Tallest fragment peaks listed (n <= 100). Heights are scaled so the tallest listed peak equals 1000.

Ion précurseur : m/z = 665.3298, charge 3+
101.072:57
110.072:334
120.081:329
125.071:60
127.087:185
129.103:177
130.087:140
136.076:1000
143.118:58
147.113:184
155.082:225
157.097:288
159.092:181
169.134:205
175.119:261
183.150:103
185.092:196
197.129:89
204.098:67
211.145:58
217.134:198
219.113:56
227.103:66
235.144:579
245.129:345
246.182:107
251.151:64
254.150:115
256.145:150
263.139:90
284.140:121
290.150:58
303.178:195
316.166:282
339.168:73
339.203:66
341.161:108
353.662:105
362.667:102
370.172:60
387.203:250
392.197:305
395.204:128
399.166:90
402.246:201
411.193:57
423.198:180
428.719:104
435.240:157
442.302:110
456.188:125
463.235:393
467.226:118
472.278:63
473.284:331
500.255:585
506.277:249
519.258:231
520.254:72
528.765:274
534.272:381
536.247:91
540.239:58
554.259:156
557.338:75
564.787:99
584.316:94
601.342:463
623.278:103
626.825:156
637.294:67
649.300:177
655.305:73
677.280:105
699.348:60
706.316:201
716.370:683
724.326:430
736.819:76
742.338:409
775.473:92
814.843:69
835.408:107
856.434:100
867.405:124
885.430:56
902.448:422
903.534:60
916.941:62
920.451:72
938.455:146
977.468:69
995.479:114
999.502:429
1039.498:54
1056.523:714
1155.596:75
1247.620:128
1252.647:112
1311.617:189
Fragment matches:
175.119 y1 +R
303.178 y2 +Q
402.246 y3 +V
473.284 y4 +A
601.342 y5 +Q
716.370 y6 +D
902.448 y7 +W
999.502 y8 +P
500.255 y8 2+
1056.523 y9 +G
528.765 y9 2+
1155.596 y10 +V
1252.647 y11 +P
626.825 y11 2+
185.092 b2 +SP
339.168 b4 +PG
554.259 b7 +SGA
742.338 b9 +ST
938.455 b11 +PV
995.479 b12 +G
584.316 y5-NH3
699.348 y6-NH3
885.430 y7-NH3
1039.498 y9-NH3
520.254 y9-NH3 2+
536.247 b7-H2O
623.278 b8-H2O
724.326 b9-H2O
920.451 b11-H2O
977.468 b12-H2O
157.097 a2
254.150 a3
127.087 internal PG-CO
155.082 internal PG
169.134 internal PV-CO
197.129 internal PV
256.145 internal PW-CO
284.140 internal PW
341.161 internal GPW
370.172 internal PGSGA
399.166 internal PWD
456.188 internal GPWD
467.226 internal PPGSGA
101.072 imm Q
159.092 imm W
Possible peptides:
* SPPGSGASTPVGPWDQAVQR: 99%
Precursor error: +1.1 ppm; Intensity explained: 50%; Cleavages seen: 14 of 19; Protein: Protein phosphatase Slingshot homolog 3 (SSH3, Q8TE77); Organism: Homo sapiens

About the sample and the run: The sample analysed here came from Homo sapiens. Recorded for this sample: material: bladder tissue; method: LC-MS/MS, Q Exactive HF. Protein cleavage by trypsin. Fragmentation was done with HCD.